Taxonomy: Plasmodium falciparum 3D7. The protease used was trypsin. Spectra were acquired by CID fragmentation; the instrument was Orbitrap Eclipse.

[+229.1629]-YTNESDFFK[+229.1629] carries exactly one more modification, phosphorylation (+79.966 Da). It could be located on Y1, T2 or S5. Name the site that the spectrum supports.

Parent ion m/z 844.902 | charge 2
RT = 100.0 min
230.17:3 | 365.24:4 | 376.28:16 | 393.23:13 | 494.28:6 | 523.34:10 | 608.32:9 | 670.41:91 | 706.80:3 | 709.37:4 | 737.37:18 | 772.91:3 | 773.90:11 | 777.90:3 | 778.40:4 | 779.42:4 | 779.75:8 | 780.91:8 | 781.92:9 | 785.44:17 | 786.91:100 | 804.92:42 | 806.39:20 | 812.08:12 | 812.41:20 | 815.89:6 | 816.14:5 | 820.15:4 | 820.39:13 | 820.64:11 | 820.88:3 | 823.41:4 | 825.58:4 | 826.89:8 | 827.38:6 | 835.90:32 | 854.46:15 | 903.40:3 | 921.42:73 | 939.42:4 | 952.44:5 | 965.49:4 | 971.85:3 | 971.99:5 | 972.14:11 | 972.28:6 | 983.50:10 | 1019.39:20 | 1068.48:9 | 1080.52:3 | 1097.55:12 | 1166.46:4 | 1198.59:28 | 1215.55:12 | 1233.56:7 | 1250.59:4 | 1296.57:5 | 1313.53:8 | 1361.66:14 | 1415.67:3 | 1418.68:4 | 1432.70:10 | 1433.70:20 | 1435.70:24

Putting the modification on S5 matches b2 at 494.28, b3 at 608.32 and b4 at 737.37; putting it on T2 does not. For b1 at 393.23, b3 at 608.32 and b4 at 737.37, S5 gives a match and placement on Y1 gives none. It sits on S5: [+229.1629]-YTNES[+79.9663]DFFK[+229.1629].

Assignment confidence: 0.99
Interpreted peaks: 230.17 intact tag, 365.24 a1, 376.28 y1, 393.23 b1, 494.28 b2, 523.34 y2, 608.32 b3, 670.41 y3, 709.37 a4, 737.37 b4, 785.44 y4, 806.39 b5-H3PO4, 835.90 parent-H2O++, 854.46 y5-H3PO4, 921.42 b6-H3PO4, 952.44 y5, 983.50 y6-H3PO4, 1019.39 b6, 1068.48 b7-H3PO4, 1097.55 y7-H3PO4, 1166.46 b7, 1198.59 y8-H3PO4, 1215.55 b8-H3PO4, 1296.57 y8, 1313.53 b8